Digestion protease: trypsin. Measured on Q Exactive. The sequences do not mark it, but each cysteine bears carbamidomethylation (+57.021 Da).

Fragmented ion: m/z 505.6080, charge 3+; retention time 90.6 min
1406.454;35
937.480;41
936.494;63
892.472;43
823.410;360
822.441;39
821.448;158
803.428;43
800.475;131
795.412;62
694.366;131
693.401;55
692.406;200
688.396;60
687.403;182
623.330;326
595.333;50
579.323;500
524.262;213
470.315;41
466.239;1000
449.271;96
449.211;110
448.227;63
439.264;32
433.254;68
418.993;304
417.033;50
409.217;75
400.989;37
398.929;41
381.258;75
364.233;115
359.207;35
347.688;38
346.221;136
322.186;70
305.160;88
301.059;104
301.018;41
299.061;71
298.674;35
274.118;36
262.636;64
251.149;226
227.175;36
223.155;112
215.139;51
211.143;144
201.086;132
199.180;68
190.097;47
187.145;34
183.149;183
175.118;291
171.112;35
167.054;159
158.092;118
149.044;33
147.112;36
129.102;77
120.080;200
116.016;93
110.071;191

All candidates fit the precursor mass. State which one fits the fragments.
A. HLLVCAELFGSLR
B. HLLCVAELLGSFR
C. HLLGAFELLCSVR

The answer is HLLCVAELLGSFR, option B. Matches (b and y ions) = 12 for A, 16 for B and 3 for C.

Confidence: 99%
Ion assignments: 110.071 (imm. H); 120.080 (imm. F); 158.092 (y1-NH3); 171.112 (internal VA); 175.118 (y1); 199.180 (internal LL-CO); 201.086 (internal AE); 223.155 (a2); 227.175 (internal LL); 251.149 (b2); 262.636 (b4(2+)); 274.118 (internal LC); 305.160 (y2-NH3); 322.186 (y2); 346.221 (b3-H2O); 347.688 (b6(2+)); 364.233 (b3); 409.217 (y3); 448.227 (y4-H2O); 449.211 (y4-NH3); 466.239 (y4); 524.262 (b4); 579.323 (y5); 595.333 (a5); 623.330 (b5); 692.406 (y6); 694.366 (b6); 795.412 (a7); 821.448 (y7); 823.410 (b7); 936.494 (b8)